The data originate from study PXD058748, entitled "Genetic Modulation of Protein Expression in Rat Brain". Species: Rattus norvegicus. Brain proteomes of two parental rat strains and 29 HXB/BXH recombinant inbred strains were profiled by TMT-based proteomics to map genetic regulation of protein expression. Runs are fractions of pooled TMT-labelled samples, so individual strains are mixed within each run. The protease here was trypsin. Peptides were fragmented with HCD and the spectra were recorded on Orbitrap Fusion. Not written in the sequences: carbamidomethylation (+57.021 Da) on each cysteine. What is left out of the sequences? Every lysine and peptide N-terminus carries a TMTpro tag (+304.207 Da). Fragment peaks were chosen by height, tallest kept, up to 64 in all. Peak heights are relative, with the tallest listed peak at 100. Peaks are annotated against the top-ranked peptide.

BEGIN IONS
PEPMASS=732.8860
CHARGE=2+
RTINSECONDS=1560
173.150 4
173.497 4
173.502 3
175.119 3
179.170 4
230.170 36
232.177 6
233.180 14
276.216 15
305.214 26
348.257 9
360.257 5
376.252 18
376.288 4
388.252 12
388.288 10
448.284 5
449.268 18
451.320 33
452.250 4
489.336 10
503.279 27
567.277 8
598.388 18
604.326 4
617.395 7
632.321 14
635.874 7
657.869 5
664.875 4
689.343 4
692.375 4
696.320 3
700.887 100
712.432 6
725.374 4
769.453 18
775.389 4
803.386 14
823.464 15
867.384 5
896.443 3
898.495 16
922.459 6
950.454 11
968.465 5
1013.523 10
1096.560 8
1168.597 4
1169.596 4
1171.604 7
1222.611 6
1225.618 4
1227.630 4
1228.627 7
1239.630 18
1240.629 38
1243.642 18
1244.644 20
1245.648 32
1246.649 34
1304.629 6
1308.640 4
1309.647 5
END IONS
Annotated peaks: y1 at 451.320, y2 at 598.388, y3 at 712.432, y4 at 769.453, y5 at 898.495, y6 at 1013.523, b1 at 452.250, b2 at 567.277, b3 at 696.320, b5 at 867.384, b2-CH4SO at 503.279, b3-CH4SO at 632.321, b4-CH4SO at 689.343, b5-CH4SO at 803.386, b6-CH4SO at 950.454, precursor-CH4SO^2 at 700.887, tag ion at 305.214
Likeliest peptide: M(ox)DEGNFK - very strong
Elemental formula: C51[13C]14H103N11[15N]4O20S
Monoisotopic mass: 1463.7576 Da
Explained intensity: 41%
Bond coverage: 6 of 6
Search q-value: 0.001
Protein: Neural cell adhesion molecule 1 (Ncam1, A0A8I6ACD2)
Taxon: Rattus norvegicus
Measured neutral mass: 1463.757 Da
Order taken from the database: none